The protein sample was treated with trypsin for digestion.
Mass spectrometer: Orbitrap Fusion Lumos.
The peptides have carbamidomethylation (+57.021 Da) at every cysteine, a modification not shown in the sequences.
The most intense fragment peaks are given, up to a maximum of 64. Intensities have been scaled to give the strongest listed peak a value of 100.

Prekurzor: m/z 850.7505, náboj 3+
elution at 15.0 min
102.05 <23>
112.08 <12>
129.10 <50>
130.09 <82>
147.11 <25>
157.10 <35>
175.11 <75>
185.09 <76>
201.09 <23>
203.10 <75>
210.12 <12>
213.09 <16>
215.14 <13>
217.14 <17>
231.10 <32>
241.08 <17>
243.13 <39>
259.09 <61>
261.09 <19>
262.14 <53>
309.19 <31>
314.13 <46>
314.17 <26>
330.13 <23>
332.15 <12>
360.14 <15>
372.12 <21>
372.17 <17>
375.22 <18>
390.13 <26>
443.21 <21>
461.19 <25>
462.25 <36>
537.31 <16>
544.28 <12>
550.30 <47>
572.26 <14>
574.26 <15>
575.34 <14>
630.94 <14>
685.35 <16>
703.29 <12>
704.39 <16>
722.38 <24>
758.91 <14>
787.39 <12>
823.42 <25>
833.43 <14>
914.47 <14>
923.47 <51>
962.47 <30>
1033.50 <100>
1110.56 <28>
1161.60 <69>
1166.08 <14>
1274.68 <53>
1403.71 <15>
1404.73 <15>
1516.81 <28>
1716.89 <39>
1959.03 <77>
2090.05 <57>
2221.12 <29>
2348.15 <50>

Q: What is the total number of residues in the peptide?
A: Length: 22 residues.

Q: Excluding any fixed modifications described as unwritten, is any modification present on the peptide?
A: None to report.

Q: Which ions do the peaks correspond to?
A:
y1: 147.11
y2: 262.14
y3: 375.22
y4: 462.25
y5: 575.34
y6: 704.39
y7: 833.43
y8: 962.47
y9: 1033.50
y10: 1161.60
y11: 1274.68
y12: 1403.71
y13: 1516.81
y13^2: 758.91
y14^2: 823.42
y15: 1716.89
y16^2: 923.47
y17: 1959.03
y18: 2090.05
y20: 2348.15
b2: 203.10
b3: 332.15
b4: 461.19
y1-18: 129.10
y1-17: 130.09
y16-18^2: 914.47
y20-17^2: 1166.08
b2-18: 185.09
b3-18: 314.13
a2: 175.11
int EA: 201.09
int TE-18: 213.09
int LE-28: 215.14
int TE: 231.10
int EE-18: 241.08
int LE: 243.13
int EE: 259.09
int EM: 261.09
int LEA: 314.17
int EAE: 330.13
int TEE: 360.14
int EEM-18: 372.12
int ELE: 372.17
int EEM: 390.13
int LEAE: 443.21
imm(E): 102.05

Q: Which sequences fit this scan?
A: TTEEMLEAELELKAEEELSIDK
Match confidence: 0.99
Also possible: none

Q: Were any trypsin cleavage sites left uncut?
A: 1 in total, after K13.

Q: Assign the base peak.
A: That's y9 at m/z 1033.50, in other words the last 9 residues (AEEELSIDK), charge 1+.

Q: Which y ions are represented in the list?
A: y1, y2, y3, y4, y5, y6, y7, y8, y9, y10, y11, y12, y13, y14, y15, y16, y17, y18 and y20.